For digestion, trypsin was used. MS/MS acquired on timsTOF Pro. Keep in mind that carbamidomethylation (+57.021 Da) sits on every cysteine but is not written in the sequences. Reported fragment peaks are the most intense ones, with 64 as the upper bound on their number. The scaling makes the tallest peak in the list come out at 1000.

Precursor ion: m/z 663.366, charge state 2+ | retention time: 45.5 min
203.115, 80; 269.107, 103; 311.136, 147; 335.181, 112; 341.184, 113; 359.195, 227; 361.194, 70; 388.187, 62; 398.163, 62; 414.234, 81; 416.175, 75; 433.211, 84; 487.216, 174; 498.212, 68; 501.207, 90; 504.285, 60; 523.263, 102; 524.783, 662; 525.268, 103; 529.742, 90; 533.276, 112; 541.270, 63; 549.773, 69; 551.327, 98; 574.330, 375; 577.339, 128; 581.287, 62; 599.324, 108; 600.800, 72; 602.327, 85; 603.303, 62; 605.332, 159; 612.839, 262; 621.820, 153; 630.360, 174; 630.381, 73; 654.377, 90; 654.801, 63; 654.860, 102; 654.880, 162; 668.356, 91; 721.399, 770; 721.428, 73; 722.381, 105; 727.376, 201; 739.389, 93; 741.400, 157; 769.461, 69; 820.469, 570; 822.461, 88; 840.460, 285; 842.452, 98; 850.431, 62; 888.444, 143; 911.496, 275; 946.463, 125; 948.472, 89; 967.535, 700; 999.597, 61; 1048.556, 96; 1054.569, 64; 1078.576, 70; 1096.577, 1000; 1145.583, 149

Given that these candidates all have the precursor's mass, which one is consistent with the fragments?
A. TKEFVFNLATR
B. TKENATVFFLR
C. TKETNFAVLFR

Which one? A, TKEFVFNLATR.

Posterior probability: 99%
Ion assignments:
y9 1096.577
y6 721.399
y8 967.535
y7 820.469
y5 574.330
y10^2 612.839
b3 359.195
b5 605.332
b3-H2O 341.184
y9-H2O 1078.576
internal-KEFV 504.285